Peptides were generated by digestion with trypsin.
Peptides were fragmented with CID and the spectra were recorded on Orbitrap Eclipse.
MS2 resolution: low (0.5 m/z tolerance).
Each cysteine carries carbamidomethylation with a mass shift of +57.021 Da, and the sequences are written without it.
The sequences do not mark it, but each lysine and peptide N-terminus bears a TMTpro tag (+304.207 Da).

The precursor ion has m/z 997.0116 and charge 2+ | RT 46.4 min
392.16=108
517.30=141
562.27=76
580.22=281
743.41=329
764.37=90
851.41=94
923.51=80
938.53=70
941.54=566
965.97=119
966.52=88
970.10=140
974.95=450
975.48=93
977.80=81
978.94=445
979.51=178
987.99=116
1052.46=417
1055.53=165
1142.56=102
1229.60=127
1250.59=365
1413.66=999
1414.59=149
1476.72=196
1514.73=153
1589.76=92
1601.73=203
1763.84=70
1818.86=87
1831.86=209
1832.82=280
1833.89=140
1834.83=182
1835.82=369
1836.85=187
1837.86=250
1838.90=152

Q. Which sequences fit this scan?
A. SSTPSSSNPTPEIGTAR, high

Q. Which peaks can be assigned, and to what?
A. 517.30 -> y5, 743.41 -> y7, 941.54 -> y9, 1055.53 -> y10, 1142.56 -> y11, 1229.60 -> y12, 1413.66 -> y14, 1514.73 -> y15, 1601.73 -> y16, 392.16 -> b1, 580.22 -> b3, 764.37 -> b5, 851.41 -> b6, 938.53 -> b7, 1052.46 -> b8, 1250.59 -> b10, 1476.72 -> b12, 1589.76 -> b13, 1818.86 -> b16, 923.51 -> y9-H2O, 562.27 -> b3-H2O, 987.99 -> prec-H2O++, 1414.59 -> y14 isotope

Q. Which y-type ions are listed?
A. y5, y7, y9, y10, y11, y12, y14, y15 and y16.